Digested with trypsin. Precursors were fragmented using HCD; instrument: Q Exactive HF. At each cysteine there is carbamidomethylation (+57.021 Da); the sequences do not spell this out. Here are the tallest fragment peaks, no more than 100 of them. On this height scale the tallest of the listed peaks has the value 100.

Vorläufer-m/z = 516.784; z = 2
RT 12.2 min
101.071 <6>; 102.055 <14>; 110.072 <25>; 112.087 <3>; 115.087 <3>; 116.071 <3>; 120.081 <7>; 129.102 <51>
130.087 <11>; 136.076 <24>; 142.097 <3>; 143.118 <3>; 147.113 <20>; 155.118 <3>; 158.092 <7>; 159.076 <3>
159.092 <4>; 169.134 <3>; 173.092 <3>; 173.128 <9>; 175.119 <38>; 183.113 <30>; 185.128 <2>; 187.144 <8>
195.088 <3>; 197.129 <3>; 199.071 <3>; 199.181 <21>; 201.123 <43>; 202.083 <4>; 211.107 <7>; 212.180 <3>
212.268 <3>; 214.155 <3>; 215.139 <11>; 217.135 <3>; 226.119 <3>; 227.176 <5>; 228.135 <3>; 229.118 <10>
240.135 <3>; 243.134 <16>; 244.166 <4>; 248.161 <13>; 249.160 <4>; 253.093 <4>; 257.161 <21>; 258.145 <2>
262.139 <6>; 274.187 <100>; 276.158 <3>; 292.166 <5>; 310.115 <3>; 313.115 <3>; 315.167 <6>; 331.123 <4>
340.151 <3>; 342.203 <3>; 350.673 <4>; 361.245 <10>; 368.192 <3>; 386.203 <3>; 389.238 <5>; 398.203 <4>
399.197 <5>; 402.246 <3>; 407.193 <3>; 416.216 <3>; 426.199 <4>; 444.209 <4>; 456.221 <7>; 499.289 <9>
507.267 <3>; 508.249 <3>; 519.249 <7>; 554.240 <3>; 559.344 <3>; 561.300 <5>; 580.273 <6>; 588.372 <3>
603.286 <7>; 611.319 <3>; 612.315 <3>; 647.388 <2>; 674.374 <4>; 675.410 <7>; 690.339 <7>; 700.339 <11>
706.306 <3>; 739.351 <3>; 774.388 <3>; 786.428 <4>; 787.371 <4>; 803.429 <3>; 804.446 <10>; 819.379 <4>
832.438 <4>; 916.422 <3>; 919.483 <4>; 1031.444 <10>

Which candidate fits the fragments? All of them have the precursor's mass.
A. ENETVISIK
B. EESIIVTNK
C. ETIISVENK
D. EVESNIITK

The peptide is EVESNIITK (D). Compare the matched b and y ions: 1 for A, 1 for B, 1 for C and 7 for D.

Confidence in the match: very strong
Peak annotations:
102.055  a1
129.102  y1-18
130.087  y1-17
147.113  y1
201.123  a2
211.107  b2-18
229.118  b2
248.161  y2
340.151  b3-18
361.245  y3
588.372  y5
675.410  y6
804.446  y7